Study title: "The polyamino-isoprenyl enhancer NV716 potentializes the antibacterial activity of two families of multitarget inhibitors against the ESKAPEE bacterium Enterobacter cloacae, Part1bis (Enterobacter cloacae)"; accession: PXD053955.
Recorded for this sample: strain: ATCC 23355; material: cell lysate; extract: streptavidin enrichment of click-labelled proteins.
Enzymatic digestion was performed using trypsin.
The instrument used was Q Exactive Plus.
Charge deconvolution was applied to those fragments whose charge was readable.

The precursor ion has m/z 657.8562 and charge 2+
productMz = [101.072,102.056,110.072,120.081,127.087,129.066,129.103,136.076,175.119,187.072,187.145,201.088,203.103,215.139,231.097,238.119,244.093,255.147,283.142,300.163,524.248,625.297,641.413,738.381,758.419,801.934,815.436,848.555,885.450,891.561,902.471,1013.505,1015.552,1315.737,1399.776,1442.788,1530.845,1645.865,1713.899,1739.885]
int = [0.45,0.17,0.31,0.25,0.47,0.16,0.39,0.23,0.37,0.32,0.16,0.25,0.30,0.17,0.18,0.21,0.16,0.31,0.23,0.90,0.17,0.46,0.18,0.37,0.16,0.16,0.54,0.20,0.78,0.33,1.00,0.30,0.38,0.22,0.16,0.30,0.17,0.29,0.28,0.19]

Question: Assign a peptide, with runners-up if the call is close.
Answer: DALLSGGLVEGQR [very strong]

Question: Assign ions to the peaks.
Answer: 101.072: imm(Q); 102.056: imm(E); 175.119: y1; 187.072: b2; 758.419: y7; 815.436: y8; 885.450: y9-NH3; 902.471: y9; 1015.552: y10

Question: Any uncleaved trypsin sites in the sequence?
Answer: The peptide contains none.

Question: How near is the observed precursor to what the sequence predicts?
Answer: The error is +3.0 ppm, given a calculated m/z of 657.8542.

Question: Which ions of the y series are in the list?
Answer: y1, y7, y8, y9 and y10.

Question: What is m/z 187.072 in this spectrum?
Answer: The annotation at m/z 187.072 is b2, which stands for the first 2 residues (DA), charge 1+.